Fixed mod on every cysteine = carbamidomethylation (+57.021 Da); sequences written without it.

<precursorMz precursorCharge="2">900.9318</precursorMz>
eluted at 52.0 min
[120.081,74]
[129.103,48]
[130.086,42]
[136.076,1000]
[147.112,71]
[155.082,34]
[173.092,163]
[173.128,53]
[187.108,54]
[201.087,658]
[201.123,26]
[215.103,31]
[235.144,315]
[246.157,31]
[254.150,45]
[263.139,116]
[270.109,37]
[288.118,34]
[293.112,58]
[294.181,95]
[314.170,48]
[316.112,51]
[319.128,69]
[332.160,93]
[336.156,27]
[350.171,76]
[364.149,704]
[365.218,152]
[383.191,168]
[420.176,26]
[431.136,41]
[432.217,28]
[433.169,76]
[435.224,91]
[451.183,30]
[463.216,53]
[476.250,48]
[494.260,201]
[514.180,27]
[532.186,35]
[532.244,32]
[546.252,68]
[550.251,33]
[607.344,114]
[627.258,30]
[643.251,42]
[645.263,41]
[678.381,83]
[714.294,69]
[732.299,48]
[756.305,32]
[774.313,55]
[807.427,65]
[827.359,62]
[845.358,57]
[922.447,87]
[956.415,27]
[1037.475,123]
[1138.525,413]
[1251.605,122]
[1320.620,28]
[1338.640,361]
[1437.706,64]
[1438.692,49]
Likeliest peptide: AEYVSITDDEALEAFK (99%)
Elemental formula: C80H121N17O30
Mass error: +1.4 ppm
Bond coverage: 14 of 15
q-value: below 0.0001
Fragment assignments: immonium Y (136.076); b3 (364.149); b2 (201.087); y10 (1138.525); y12 (1338.640); int(YV-28) (235.144); y4 (494.260); a2 (173.092); y3 (365.218); y9 (1037.475); y11 (1251.605); int(YV) (263.139); y5 (607.344); y2 (294.181); int(YVS-18) (332.160); a4 (435.224); y8 (922.447); y6 (678.381); int(YVS) (350.171); immonium F (120.081); y1 (147.112); y7 (807.427); y13 (1437.706); int(EY) (293.112); int(VS) (187.108); int(SI-28) (173.128); b4 (463.216); int(DEA) (316.112); y1-18 (129.103); y4-18 (476.250); int(EAL) (314.170); y1-17 (130.086); b5 (550.251); b5-18 (532.244); y12-18 (1320.620); a3 (336.156); int(SI) (201.123)

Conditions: Enzyme: trypsin. The mass spectrometer used was Q Exactive, with HCD as the fragmentation method.